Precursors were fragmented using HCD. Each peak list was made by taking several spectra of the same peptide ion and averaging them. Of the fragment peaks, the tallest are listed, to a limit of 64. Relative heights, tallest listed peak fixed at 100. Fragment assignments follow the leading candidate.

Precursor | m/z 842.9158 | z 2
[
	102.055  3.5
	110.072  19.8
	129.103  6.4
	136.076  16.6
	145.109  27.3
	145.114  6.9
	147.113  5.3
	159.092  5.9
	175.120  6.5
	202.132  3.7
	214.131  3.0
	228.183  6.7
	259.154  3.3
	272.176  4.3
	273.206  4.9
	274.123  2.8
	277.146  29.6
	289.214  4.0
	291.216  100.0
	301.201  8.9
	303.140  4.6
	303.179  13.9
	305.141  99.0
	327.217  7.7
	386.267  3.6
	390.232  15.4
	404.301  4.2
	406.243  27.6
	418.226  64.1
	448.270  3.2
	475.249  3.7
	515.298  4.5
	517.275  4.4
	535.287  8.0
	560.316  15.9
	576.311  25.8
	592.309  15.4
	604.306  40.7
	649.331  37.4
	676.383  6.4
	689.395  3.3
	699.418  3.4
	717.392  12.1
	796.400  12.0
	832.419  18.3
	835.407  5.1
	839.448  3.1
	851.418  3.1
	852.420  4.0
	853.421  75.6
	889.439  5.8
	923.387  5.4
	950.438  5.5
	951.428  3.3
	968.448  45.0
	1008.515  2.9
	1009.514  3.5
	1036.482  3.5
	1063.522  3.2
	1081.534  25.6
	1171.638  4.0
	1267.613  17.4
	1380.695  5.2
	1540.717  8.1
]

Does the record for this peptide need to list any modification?
Yes, it bears an iTRAQ 4-plex tag on the N-terminus, carbamidomethylation on C1 and an iTRAQ 4-plex tag on K12.

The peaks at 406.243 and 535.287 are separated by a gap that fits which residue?
Gap: 129.044 | Match: glutamate (E) | Residue mass: 129.043

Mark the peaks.
291.216 -> y1 +K[iTRAQ4plex], 406.243 -> y2 +D, 535.287 -> y3 +E, 592.309 -> y4 +G, 649.331 -> y5 +G, 796.400 -> y6 +F, 853.421 -> y7 +G, 968.448 -> y8 +D, 1081.534 -> y9 +I, 1267.613 -> y10 +W, 1380.695 -> y11 +I, 305.141 -> b1 +[iTRAQ4plex]-C[Carbamidomethyl], 418.226 -> b2 +I, 604.306 -> b3 +W, 717.392 -> b4 +I, 832.419 -> b5 +D, 889.439 -> b6 +G, 273.206 -> y1-H2O, 517.275 -> y3-H2O, 835.407 -> y7-H2O, 950.438 -> y8-H2O, 951.428 -> y8-NH3, 1063.522 -> y9-H2O, 277.146 -> a1, 390.232 -> a2, 576.311 -> a3, 689.395 -> a4, 102.055 -> E immonium, 159.092 -> W immonium, 145.109 -> intact tag

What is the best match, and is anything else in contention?
1. [iTRAQ4plex]-C[Carbamidomethyl]IWIDGFGGEDK[iTRAQ4plex], secure, 99%

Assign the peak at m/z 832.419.
The identity of the m/z 832.419 peak is b5: the first 5 residues (CIWID), charge 1+.

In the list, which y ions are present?
y1, y2, y3, y4, y5, y6, y7, y8, y9, y10 and y11.